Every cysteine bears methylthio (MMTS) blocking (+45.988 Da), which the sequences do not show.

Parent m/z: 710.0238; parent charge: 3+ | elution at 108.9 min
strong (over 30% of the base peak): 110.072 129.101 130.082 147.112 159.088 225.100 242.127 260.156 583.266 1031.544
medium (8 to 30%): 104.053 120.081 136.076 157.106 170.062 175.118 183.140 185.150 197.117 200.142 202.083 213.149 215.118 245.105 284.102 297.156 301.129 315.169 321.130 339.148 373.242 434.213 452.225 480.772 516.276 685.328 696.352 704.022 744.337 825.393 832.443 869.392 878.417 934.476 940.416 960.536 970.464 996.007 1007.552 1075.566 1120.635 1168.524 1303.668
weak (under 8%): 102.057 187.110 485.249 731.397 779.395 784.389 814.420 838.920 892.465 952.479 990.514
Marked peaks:
Imm-H	110.072
y1-18	129.101
y1	147.112
b2	225.100
b5	583.266
y7	832.443
b4	452.225
b8	940.416
b3-18	321.130
precursor-18^3	704.022
b6	696.352
y9	1075.566
y17^2	996.007
Imm-M	104.053
y8^2	480.772
b10	1168.524
y8	960.536
b15-18^2	869.392
y11	1303.668
b7	825.393
b4-18	434.213
y16^2	952.479
y6	731.397
y7-18	814.420
y14^2	838.920
Proposed peptide: HSNLMLEDLDKTQDDLLK
Est. probability: 0.99
PTMs: none | Monoisotopic mass: 2127.0518 Da | Precursor mass error: -1.0 ppm | Backbone bonds with an ion: 12 of 17 | Stretches of unproven order: N3-L4, Q13-L17

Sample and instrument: The sample was prepared from Gallus gallus. The study asks how chicken astrovirus infection, linked to white chick syndrome, changes the spleen proteome. Twenty-one-day-old specific-pathogen-free White Leghorn chickens were orally infected with the virus or given PBS, and spleens taken 4 days later were compared by label-free quantitative proteomics and integrated with earlier RNA-seq data. Conditions of this sample: strain: specific-pathogen-free White Leghorn; material: spleen; time: 4 days post-infection. Proteins were subjected to digestion with trypsin. These spectra were measured on Q Exactive.